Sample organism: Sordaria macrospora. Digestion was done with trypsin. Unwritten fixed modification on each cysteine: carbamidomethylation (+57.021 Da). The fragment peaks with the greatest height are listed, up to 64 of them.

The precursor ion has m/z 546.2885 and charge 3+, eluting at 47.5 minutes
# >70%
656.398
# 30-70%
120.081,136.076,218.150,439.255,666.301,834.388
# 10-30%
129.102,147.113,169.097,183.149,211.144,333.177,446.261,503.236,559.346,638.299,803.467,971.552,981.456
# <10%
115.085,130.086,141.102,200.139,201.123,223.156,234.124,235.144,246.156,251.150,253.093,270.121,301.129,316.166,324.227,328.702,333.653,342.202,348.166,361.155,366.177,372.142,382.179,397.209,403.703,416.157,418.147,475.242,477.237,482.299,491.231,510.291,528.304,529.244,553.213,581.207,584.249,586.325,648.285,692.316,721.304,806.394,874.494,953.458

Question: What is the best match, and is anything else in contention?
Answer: {"LHDHYPAFPLIDAK": 0.99}

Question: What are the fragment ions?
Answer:
147.113 → y1
218.150 → y2
333.177 → y3
446.261 → y4
559.346 → y5
656.398 → y6
328.702 → y6 2+
803.467 → y7
971.552 → y9
251.150 → b2
366.177 → b3
503.236 → b4
666.301 → b5
333.653 → b5 2+
382.179 → b6 2+
834.388 → b7
981.456 → b8
491.231 → b8 2+
129.102 → y1-H2O
130.086 → y1-NH3
200.139 → y2-H2O
201.123 → y2-NH3
348.166 → b3-H2O
648.285 → b5-H2O
223.156 → a2
475.242 → a4
806.394 → a7
953.458 → a8
141.102 → internal-PA-CO
169.097 → internal-PA
183.149 → internal-PL-CO
211.144 → internal-PL
253.093 → internal-HD
301.129 → internal-HY
316.166 → internal-PAF
324.227 → internal-PLI
342.202 → internal-LID
416.157 → internal-DHY
439.255 → internal-PLID
510.291 → internal-PLIDA
553.213 → internal-HDHY
120.081 → immonium F
136.076 → immonium Y

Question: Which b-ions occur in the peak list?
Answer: b2, b3, b4, b5, b6, b7 and b8.

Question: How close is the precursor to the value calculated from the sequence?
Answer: From the calculated m/z, 546.2876, an error of +1.7 ppm follows.

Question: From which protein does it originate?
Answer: Uncharacterized protein (SMACR_06385, A0A8S8ZIQ0), residues 100 to 113.

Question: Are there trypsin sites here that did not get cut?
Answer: No missed cleavages.